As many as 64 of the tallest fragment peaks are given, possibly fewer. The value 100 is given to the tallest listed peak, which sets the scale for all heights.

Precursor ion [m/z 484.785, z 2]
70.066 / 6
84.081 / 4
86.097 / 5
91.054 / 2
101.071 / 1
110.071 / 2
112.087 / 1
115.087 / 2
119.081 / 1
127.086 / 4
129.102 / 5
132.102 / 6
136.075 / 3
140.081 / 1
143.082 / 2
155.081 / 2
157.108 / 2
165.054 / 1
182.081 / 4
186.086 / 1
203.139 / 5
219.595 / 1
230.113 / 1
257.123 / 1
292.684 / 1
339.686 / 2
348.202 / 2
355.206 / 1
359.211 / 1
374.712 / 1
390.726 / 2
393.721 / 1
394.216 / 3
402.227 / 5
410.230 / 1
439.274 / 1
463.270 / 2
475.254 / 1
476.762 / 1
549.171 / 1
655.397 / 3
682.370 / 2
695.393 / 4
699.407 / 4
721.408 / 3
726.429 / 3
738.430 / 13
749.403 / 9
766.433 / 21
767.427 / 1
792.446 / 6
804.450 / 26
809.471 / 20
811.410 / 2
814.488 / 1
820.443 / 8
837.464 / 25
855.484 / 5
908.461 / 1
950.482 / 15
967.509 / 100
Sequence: GPKRAGQAAL
Posterior probability: 0.99
Modified residues: none
Calculated mass: 967.5563 Da
Cleavages seen: 5 of 9
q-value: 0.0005
Measured neutral mass: 967.555 Da
Order taken from the database: G1-P2, K3-R4, A5-Q7
Labelled peaks:
| m/z | ion |
|---|---|
| 70.066 | imm. P |
| 84.081 | imm. K-NH3 |
| 86.097 | imm. L/I |
| 101.071 | imm. Q |
| 112.087 | imm. R-NH3 |
| 127.086 | a2 |
| 132.102 | y1 |
| 155.081 | b2 |
| 203.139 | y2 |
| 257.123 | int. AGQ |
| 339.686 | b7-NH3(2+) |
| 348.202 | b7(2+) |
| 374.712 | b8-H2O(2+) |
| 410.230 | b9-H2O(2+) |
| 439.274 | b4 |
| 695.393 | b7 |
| 738.430 | a8 |
| 749.403 | b8-NH3 |
| 766.433 | b8 |
| 809.471 | a9 |
| 814.488 | y8 |
| 820.443 | b9-NH3 |
| 837.464 | b9 |

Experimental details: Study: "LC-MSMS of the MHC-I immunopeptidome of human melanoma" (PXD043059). The sample was taken from Homo sapiens. Experimental condition: extract: MHC class I immunoprecipitated peptides. The samples were not digested with a protease. Instrument for these spectra: orbitrap.